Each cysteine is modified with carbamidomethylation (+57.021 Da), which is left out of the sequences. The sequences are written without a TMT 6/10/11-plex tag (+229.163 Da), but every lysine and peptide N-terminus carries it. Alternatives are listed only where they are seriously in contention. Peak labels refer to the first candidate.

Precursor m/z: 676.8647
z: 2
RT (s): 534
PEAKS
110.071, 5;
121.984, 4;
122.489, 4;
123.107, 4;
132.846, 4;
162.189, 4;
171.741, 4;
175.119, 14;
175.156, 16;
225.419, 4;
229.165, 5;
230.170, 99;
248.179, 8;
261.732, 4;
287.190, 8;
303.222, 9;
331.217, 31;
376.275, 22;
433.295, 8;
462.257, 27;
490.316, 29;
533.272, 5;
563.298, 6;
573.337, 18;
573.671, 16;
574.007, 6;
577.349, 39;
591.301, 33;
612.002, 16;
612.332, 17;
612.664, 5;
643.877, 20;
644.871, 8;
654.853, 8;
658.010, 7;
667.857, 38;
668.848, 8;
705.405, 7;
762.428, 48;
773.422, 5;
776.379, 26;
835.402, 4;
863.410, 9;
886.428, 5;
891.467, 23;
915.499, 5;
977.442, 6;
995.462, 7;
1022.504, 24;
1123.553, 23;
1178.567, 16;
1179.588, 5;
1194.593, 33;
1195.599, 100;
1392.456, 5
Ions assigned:
376.275 → y1 +K
433.295 → y2 +G
490.316 → y3 +G
577.349 → y4 +S
705.405 → y5 +Q
762.428 → y6 +G
891.467 → y7 +E
1022.504 → y8 +M
331.217 → b1 +T
462.257 → b2 +M
591.301 → b3 +E
776.379 → b5 +GQ
863.410 → b6 +S
303.222 → a1
667.857 → precursor-H2O²⁺
230.170 → intact tag
Plausible peptides:
#1 TMEGQSGGK - almost certain, 99%
Intensity explained: 52% | Bonds covered: 8 of 8 | Residues the ladder does not order: none

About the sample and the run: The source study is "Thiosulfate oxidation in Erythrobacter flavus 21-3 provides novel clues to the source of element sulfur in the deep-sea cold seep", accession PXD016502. Source species: Qipengyuania flava. Sample details: strain: 21-3; genome: CP032228; material: cells; genotype: wild type; medium: 2216E marine broth in artificial seawater. Digest: trypsin. Measured on Q Exactive Plus (HCD).